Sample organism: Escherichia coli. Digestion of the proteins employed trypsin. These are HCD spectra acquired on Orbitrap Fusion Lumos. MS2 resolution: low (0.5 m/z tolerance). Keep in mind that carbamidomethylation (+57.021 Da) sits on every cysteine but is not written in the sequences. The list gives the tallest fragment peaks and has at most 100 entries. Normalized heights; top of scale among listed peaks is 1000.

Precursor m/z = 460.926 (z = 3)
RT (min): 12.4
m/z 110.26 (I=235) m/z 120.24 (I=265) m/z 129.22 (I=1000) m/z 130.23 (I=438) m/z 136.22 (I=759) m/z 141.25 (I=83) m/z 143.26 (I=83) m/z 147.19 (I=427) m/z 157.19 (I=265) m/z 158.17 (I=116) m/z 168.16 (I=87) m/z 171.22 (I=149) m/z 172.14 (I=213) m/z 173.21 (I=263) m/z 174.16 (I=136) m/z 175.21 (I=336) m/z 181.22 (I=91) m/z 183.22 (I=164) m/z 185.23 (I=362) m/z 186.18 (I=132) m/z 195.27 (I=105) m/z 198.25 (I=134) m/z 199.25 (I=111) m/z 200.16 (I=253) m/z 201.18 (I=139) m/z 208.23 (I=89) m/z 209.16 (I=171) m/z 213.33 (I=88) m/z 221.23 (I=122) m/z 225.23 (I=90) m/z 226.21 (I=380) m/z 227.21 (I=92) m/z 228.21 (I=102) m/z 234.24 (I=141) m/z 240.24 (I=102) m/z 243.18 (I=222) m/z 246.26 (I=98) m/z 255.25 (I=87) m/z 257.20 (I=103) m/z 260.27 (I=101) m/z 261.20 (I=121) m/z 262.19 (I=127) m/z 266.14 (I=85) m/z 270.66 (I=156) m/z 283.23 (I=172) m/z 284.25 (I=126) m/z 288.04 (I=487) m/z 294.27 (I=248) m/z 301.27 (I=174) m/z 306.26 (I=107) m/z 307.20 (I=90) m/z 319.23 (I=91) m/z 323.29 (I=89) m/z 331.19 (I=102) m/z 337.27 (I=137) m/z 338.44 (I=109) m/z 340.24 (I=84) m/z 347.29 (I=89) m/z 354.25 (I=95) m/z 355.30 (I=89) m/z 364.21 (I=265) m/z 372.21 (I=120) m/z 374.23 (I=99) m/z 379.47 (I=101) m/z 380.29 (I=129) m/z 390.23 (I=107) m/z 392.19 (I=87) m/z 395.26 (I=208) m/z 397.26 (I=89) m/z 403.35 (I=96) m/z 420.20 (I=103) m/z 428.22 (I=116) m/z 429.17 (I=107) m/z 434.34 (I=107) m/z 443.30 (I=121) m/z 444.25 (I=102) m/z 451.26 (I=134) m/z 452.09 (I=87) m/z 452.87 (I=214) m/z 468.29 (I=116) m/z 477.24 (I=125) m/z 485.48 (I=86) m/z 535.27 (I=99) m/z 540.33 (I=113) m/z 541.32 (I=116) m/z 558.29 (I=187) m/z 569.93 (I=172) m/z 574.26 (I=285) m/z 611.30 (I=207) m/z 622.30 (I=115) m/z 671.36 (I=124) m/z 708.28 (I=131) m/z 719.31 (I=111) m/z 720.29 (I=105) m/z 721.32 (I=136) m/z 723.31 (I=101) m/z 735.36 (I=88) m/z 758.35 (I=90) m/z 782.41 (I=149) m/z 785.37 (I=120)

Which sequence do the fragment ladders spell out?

A precursor at m/z 460.926 with charge 3+ means a neutral mass of 1379.756 Da.

y series from the C-terminal end, starting value H2O + H+ (19.018):
y1 147.19: +128.17 = K/Q
y2 294.27: +147.08 = F
y3 395.26: +100.99 = T
y4 558.29: +163.03 = Y
y5 671.36: +113.07 = L/I
y6 785.37: +114.01 = N
Going from the last y ion to the whole peptide (MH+): 595.39 = unidentified residues

b series from the N-terminal end, starting value H+ (1.007):
b2 243.18: +242.17 = a gap that fits E + L/I, or K/Q + N (order open)
b3 340.24: +97.06 = P
b4 468.29: +128.05 = K/Q

Given the precursor mass, the b ion at 468.29 and the y ion at 785.37 break bonds that are 128.11 apart: K/Q

Reading, N- to C-terminus: [242.17 Da]P(K/Q)(K/Q)NLYTF(K/Q) (unresolved stretches are given as masses). I and L are not distinguished.

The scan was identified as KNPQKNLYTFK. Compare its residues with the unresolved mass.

KN accounts for the 242.17 gap (calc. 242.138).
The whole peptide comes to 1379.756 Da, against 1379.756 measured.

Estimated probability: 99%
Peak identities: 147.19 y1 | 294.27 y2 | 395.26 y3 | 558.29 y4 | 671.36 y5 | 785.37 y6 | 569.93 y9++ | 243.18 b2 | 340.24 b3 | 468.29 b4 | 129.22 y1-H2O | 540.33 y4-H2O | 541.32 y4-NH3 | 451.26 b4-NH3 | 136.22 Y immonium